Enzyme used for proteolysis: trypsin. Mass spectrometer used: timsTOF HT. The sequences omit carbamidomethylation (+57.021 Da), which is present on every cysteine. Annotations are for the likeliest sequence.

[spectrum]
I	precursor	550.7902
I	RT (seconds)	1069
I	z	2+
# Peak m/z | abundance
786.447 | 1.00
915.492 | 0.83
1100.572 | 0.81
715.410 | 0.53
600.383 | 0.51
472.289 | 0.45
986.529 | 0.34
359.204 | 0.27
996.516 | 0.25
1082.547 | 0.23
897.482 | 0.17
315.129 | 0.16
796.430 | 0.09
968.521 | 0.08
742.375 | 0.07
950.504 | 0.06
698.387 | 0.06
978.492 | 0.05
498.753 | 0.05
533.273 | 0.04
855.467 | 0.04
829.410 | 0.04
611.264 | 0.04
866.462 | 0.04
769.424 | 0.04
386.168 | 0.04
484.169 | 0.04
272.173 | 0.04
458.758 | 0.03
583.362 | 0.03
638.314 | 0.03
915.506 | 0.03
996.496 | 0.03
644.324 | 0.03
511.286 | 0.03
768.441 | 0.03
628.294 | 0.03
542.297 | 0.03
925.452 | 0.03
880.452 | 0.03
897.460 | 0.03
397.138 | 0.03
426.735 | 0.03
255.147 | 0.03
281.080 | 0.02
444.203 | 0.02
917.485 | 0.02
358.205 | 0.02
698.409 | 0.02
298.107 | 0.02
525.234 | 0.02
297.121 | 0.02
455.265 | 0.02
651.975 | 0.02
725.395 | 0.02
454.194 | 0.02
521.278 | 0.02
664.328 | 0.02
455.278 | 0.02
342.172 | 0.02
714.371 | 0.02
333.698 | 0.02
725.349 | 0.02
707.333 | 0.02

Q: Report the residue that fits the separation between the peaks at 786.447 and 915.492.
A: Difference 129.045, in line with glutamate (E) (residue mass 129.043).

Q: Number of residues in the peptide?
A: Its length is 10 residues.

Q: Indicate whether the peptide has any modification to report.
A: None to report.

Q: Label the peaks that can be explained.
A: y2 272.173 | y3 359.204 | y4 472.289 | y5 600.383 | y6 715.410 | y6^2 358.205 | y7 786.447 | y8 915.492 | y9 986.529 | b3 315.129 | b4 386.168 | b7 742.375 | b8 829.410 | y2-17 255.147 | y4-17 455.265 | y5-17 583.362 | y6-17 698.387 | y7-18 768.441 | y7-17 769.424 | y8-18 897.482 | y9-18 968.521 | b3-18 297.121 | b3-17 298.107 | b5-17 484.169 | b7-17 725.349 | parent 1100.572

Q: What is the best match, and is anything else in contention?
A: NAEADKISPR (99%)

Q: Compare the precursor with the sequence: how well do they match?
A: With a calculated m/z of 550.7884, the error comes to +3.3 ppm.

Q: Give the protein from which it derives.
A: TonB-dependent siderophore receptor (D1632_01600, A0A3M7LGN4), residues 459 to 468.

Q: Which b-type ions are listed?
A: b3, b4, b7 and b8.